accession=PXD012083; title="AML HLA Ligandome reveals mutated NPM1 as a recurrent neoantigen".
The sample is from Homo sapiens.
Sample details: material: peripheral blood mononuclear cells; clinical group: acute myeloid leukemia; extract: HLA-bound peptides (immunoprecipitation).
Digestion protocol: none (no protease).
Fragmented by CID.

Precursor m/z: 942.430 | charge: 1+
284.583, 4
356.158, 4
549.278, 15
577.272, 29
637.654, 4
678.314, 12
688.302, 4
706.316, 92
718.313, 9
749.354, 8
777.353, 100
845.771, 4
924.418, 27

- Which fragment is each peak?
  - 718.313: y7
- 577.272: b6
- 706.316: b7 +E
- 777.353: b8 +A
- 688.302: b7-H2O
- 549.278: a6
- 749.354: a8
- 924.418: p-H2O

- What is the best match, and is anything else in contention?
  (-17.03)-QLTGGHEAF - 0.98